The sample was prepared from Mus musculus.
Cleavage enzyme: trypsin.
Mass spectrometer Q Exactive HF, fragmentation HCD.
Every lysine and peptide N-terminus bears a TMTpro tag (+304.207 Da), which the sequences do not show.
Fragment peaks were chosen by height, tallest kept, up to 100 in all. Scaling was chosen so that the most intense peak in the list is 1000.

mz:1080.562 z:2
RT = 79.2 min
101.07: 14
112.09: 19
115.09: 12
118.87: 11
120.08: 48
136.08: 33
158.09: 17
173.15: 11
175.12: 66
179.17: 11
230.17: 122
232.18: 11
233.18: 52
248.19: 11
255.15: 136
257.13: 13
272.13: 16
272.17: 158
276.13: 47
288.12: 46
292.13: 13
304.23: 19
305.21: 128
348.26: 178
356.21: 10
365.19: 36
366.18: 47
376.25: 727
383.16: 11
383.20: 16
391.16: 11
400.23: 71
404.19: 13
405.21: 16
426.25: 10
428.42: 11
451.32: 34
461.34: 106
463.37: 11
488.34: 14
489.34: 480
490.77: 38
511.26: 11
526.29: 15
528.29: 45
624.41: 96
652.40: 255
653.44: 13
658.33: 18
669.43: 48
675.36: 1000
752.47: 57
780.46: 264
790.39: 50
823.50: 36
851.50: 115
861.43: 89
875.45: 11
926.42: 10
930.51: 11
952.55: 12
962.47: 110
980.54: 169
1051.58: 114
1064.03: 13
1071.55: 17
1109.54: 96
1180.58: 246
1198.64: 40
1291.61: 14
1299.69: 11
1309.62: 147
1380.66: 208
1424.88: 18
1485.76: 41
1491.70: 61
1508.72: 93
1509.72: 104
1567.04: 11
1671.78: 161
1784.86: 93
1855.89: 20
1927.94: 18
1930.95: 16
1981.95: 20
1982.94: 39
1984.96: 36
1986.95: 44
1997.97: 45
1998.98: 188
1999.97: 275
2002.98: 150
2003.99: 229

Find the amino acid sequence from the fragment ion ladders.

The precursor appears at m/z 1080.562 with charge 2+; its neutral mass is 2159.109 Da.

Reading from the C-terminal end, the y series starts at water plus a proton (19.018):
y1 175.12: +156.10 = R
y2 272.17: +97.05 = P
y3 400.23: +128.06 = Q
y4 528.29: +128.06 = Q
y5 675.36: +147.07 = F
y6 790.39: +115.03 = D
y7 861.43: +71.04 = A
y8 962.47: +101.04 = T
y9 1109.54: +147.07 = F
y10 1180.58: +71.04 = A
y11 1309.62: +129.04 = E
y12 1380.66: +71.04 = A
y13 1508.72: +128.06 = Q
y14 1671.78: +163.06 = Y
y15 1784.86: +113.08 = L/I
Delta mass, final y ion to intact peptide (MH+): 375.26 = A with the terminal +304.21

b ions, from the N-terminus, starting at a proton (1.007):
b1 376.25: +375.24 = A with the terminal +304.21
b2 489.34: +113.09 = L/I
b3 652.40: +163.06 = Y
b4 780.46: +128.06 = Q
b5 851.50: +71.04 = A
b6 980.54: +129.04 = E
b7 1051.58: +71.04 = A
b8 1198.64: +147.06 = F
b9 1299.69: +101.05 = T
b 1485.76: +186.07 = possibly W, or A + D, or E + G (order not shown)

Assigned peptide ALYQAEAFTADFQQPR, theoretical mass 2159.097 Da. The masses do not tell L from I, so that choice is not read from the ladders.

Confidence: 99%
What each peak is:
- y1, 175.12
- y2, 272.17
- y3, 400.23
- y4, 528.29
- y5, 675.36
- y6, 790.39
- y7, 861.43
- y8, 962.47
- y9, 1109.54
- y10, 1180.58
- y11, 1309.62
- y12, 1380.66
- y13, 1508.72
- y14, 1671.78
- y15, 1784.86
- b1, 376.25
- b2, 489.34
- b3, 652.40
- b4, 780.46
- b5, 851.50
- b6, 980.54
- b7, 1051.58
- b8, 1198.64
- b9, 1299.69
- b11, 1485.76
- y1-17, 158.09
- y2-17, 255.15
- y3-17, 383.20
- y4-17, 511.26
- y5-17, 658.33
- y11-18, 1291.61
- y13-17, 1491.70
- a1, 348.26
- a2, 461.34
- a3, 624.41
- a4, 752.47
- a5, 823.50
- a6, 952.55
- prec-18^2, 1071.55
- internal QQ, 257.13
- internal AEA, 272.13
- internal FQ, 276.13
- internal TAD, 288.12
- internal YQ, 292.13
- internal DFQ, 391.16
- internal FQQ, 404.19
- internal LYQ, 405.21
- immonium Q, 101.07
- immonium R-17, 112.09
- immonium F, 120.08
- immonium Y, 136.08
- intact tag, 305.21
- y13 iso1, 1509.72